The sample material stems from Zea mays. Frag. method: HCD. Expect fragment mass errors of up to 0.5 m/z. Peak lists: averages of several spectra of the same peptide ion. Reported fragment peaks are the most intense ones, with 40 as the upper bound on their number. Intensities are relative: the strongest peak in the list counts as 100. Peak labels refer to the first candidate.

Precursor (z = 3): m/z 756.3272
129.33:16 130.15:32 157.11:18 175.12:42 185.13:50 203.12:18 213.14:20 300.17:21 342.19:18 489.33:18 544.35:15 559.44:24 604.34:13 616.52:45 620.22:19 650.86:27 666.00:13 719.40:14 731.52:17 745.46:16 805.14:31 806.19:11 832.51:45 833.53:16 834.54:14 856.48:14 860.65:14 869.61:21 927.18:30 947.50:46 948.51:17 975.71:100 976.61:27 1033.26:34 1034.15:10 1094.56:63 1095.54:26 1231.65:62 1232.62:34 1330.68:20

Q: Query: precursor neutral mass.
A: Multiplying (m/z − 1.00728) by 3 gives a neutral mass of 2265.960 Da.

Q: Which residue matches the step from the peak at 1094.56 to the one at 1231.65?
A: That is a gap of 137.09, so it matches histidine (H) (residue mass 137.06).

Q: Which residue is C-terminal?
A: The residue is arginine (R).

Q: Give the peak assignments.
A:
y1-H2O 157.11
y1 175.12
b2-H2O 185.13
b2 203.12
b3-H2O 300.17
y3-H2O 342.19
y5 559.44
y11 2+ 616.52
y17 3+ 650.86
y12 2+ 666.00
y13 2+ 731.52
y7 745.46
y14 2+ 805.14
y8 832.51
y8 M+1 833.53
y15-H2O 2+ 860.65
y15 2+ 869.61
y16 2+ 927.18
y9 947.50
y9 M+1 948.51
y17 2+ 975.71
y18 2+ 1033.26
y10 1094.56
y10 M+1 1095.54
y11 1231.65
y11 M+1 1232.62
y12 1330.68

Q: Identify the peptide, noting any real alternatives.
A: TTDPDEFMVHFDSGEAQNAR - 99%